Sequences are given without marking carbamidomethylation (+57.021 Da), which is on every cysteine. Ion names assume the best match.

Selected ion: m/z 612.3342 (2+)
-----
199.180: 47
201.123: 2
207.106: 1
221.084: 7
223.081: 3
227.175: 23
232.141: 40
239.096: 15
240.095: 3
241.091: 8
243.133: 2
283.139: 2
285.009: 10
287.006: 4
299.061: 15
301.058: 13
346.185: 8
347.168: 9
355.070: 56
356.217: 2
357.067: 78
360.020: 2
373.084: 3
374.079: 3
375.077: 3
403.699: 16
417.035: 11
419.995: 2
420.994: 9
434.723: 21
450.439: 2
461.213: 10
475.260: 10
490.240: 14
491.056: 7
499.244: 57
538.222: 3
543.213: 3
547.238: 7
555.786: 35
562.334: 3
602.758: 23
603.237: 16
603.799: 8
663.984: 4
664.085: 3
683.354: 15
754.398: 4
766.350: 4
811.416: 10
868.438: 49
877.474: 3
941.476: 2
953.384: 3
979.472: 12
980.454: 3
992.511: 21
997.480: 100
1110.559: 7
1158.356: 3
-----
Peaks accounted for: 232.141 -> y2, 347.168 -> y3, 475.260 -> y4, 683.354 -> y6, 754.398 -> y7, 811.416 -> y8, 868.438 -> y9, 434.723 -> y9^2, 997.480 -> y10, 499.244 -> y10^2, 1110.559 -> y11, 555.786 -> y11^2, 227.175 -> b2, 356.217 -> b3, 992.511 -> b10, 979.472 -> y10-H2O, 980.454 -> y10-NH3, 490.240 -> y10-H2O^2, 199.180 -> a2, 243.133 -> internal IE
Peptide: IIEGGAAHKDGR (strong, 90%)
Chemical formula: C51H86N18O17
Monoisotopic mass: 1222.6418 Da
Mass error: +9.8 ppm
Matched intensity: 56%
Source protein: Disks large homolog 4 (DLG4, P78352)
Protein's organism: Homo sapiens

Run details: The analysed material came from Homo sapiens. Protease used: trypsin. The fragments were produced by HCD.